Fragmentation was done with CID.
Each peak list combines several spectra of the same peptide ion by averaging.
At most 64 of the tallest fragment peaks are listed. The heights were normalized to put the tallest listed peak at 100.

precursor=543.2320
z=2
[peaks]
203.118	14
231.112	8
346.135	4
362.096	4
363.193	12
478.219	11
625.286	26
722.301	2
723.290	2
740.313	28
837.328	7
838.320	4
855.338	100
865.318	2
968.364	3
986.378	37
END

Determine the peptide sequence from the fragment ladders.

For precursor m/z 543.2320 and charge 2+: neutral mass 1084.449 Da.

y series, read from the C-terminus, starting from water plus a proton (19.018):
y? 363.193: +344.175 = residues left unassigned
y? 478.219: +115.026 = D
y? 625.286: +147.067 = F
y? 740.313: +115.027 = D
y? 855.338: +115.025 = D
y? 986.378: +131.040 = M
From the last y ion up to MH+: 99.08 = V

In the b series, reading runs from the N-terminus and begins at a proton (1.007):
b2 231.112: +230.105 = a gap that could be E + T, or M + V
b3 346.135: +115.023 = D

Combined: VMDDFD[gap 344.175]. These steps give only the mass of each gap.

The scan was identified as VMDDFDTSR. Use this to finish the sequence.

344.175 = TSR (calculated 344.181)
The peptide's calculated mass is 1084.450 Da.

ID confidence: confident
Peaks accounted for: a2 at 203.12, b2 at 231.11, b3 at 346.14, int. MDD at 362.10, y3 at 363.19, y4 at 478.22, y5 at 625.29, y6-H2O at 722.30, y6-NH3 at 723.29, y6 at 740.31, y7-H2O at 837.33, y7-NH3 at 838.32, y7 at 855.34, y8-H2O at 968.36, y8 at 986.38